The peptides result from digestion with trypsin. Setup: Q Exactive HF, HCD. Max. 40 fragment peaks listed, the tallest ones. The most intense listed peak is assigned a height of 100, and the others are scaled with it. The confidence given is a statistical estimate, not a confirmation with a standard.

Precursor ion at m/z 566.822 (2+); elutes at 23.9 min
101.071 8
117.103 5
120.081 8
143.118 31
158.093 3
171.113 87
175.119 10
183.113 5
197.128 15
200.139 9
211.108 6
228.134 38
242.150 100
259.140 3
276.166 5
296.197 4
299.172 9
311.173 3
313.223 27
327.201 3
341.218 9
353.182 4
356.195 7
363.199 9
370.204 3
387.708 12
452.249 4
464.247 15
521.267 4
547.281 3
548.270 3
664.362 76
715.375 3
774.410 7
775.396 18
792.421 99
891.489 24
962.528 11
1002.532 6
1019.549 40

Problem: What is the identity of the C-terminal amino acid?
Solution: It is arginine (R).

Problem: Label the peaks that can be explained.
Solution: y(1) +R (175.119), y(2) +T (276.166), y(3) +S (363.199), y(4) +T (464.247), y(6) +VT (664.362), y(7) +Q (792.421), y(8) +V (891.489), y(9) +A (962.528), y(10) +G (1019.549), b(2) +IG (171.113), b(3) +A (242.150), b(4) +V (341.218), y(1)-NH3 (158.093), y(2)-NH3 (259.140), y(5)-H2O (547.281), y(5)-NH3 (548.270), y(7)-H2O (774.410), y(7)-NH3 (775.396), y(7)-H2O++ (387.708), b(5)-NH3 (452.249), a(2) (143.118), a(4) (313.223), int. VQ-CO (200.139), int. VQ (228.134), int. AVQ (299.172), int. VQV (327.201), int. GAVQ (356.195), Q immonium (101.071)

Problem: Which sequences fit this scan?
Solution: IGAVQVTTSTR
Est. probability: 0.99
Alternatives: n/a

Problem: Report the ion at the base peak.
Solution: m/z 242.150 corresponds to b(3), i.e. the first 3 residues (IGA), charge 1+.